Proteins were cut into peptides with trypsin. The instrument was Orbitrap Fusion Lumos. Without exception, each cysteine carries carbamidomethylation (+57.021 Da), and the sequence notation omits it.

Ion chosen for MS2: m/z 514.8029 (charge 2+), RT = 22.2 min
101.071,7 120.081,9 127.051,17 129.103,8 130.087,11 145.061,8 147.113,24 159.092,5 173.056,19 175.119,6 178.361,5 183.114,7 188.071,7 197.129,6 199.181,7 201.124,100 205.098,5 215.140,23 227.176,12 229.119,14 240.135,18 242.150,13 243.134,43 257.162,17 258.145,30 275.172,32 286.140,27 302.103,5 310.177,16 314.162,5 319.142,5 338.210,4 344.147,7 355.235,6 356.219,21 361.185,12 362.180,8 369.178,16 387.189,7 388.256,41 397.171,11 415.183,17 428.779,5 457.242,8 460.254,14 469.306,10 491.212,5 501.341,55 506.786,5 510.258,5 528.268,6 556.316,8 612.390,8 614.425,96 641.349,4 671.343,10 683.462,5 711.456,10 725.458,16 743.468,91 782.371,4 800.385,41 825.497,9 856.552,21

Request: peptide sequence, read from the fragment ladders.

Precursor m/z 514.8029 at 2+ works out to 1027.591 Da neutral mass.

y fragments, read from the C-terminus, starting with one water and one proton (19.018):
y1 147.113: +128.095 = K
y2 275.172: +128.059 = Q
y3 388.256: +113.084 = L/I
y4 501.341: +113.085 = L/I
y5 614.425: +113.084 = L/I
y6 743.468: +129.043 = E
y7 856.552: +113.084 = L/I
Beyond the last y ion, up to the whole peptide (MH+): 172.05 = a mass that would fit D + G

b series (read from the N-terminus; start 1.007, a proton):
b2 173.056: +172.049 = a mass that would fit D + G
b3 286.140: +113.084 = L/I
b4 415.183: +129.043 = E
b5 528.268: +113.085 = L/I
b6 641.349: +113.081 = L/I
Delta (MH+ - H2O - last b): 369.24 = a gap, not read here

These singly charged ions give only part of the sequence: [172.049 Da]LELLLQK. L is written for L/I.

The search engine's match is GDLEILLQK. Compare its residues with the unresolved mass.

GD weighs 172.048, for the gap of 172.049.
The peptide's calculated mass is 1027.591 Da.

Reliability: confident, 99%
Fragment ions:
| m/z | ion |
|---|---|
| 147.113 | y1 |
| 275.172 | y2 |
| 388.256 | y3 |
| 501.341 | y4 |
| 614.425 | y5 |
| 743.468 | y6 |
| 856.552 | y7 |
| 428.779 | y7^2+ |
| 173.056 | b2 |
| 286.140 | b3 |
| 415.183 | b4 |
| 528.268 | b5 |
| 641.349 | b6 |
| 129.103 | y1-H2O |
| 130.087 | y1-NH3 |
| 257.162 | y2-H2O |
| 725.458 | y6-H2O |
| 397.171 | b4-H2O |
| 510.258 | b5-H2O |
| 145.061 | a2 |
| 258.145 | a3 |
| 387.189 | a4 |
| 199.181 | internal IL-CO |
| 201.124 | internal DL-CO |
| 215.140 | internal LE-CO |
| 227.176 | internal IL |
| 229.119 | internal DL |
| 242.150 | internal LQ |
| 243.134 | internal LE |
| 338.210 | internal LEI-H2O |
| 355.235 | internal LLQ |
| 356.219 | internal LEI |
| 469.306 | internal LEIL |
| 101.071 | imm Q |